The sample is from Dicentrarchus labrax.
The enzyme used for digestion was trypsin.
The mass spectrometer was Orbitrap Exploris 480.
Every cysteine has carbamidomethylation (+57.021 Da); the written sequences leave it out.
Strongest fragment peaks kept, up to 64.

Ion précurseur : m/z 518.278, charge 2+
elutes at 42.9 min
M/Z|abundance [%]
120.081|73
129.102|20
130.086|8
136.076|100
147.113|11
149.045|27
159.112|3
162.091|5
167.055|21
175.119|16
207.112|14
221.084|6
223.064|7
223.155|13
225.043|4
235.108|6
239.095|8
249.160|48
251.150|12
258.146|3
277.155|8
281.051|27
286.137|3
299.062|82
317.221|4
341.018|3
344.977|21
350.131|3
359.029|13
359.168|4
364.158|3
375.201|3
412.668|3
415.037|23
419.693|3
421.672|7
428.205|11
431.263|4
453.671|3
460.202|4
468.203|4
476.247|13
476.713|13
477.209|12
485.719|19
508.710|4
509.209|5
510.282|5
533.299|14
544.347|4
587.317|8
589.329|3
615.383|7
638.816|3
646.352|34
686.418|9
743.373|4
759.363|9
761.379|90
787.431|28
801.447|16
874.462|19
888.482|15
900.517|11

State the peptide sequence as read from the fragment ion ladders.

For precursor m/z 518.278 and charge 2+: neutral mass 1034.541 Da.

With water plus a proton (19.018) as the starting point, the y ladder from the C-terminus reads:
y1 147.113: +128.095 = K
y3 317.221: +170.108 = perhaps A + V, or G + L/I (order unknown)
y4 431.263: +114.042 = N
y5 544.347: +113.084 = L/I
y6 615.383: +71.036 = A
y7 686.418: +71.035 = A
y8 801.447: +115.029 = D
y9 888.482: +87.035 = S
Intact peptide (MH+) less the final y ion: 147.07 = F

b ladder (N-terminus first), start = proton (1.007):
b2 235.108: +234.101 = perhaps A + Y, or F + S, or H + P (order unknown)
b3 350.131: +115.023 = D

Partial sequence: FSDAALN(170.108 Da)K. Each L may be isoleucine.

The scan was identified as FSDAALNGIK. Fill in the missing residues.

170.108: GI, 170.106 by calculation
The whole peptide comes to 1034.540 Da, against 1034.541 measured.

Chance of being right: 99%
Marked peaks: 120.081 = Imm-F; 129.102 = y1-H2O; 130.086 = y1-NH3; 147.113 = y1; 207.112 = a2; 235.108 = b2; 317.221 = y3; 350.131 = b3; 431.263 = y4; 544.347 = y5; 615.383 = y6; 686.418 = y7; 801.447 = y8; 888.482 = y9
Another precursor seems to contribute: YLDGLTAER, 2+, precursor 519.27. Ions: 175.119 = y1; 277.155 = b2; 375.201 = y3; 476.247 = y4; 589.329 = y5; 646.352 = y6; 761.379 = y7; 874.462 = y8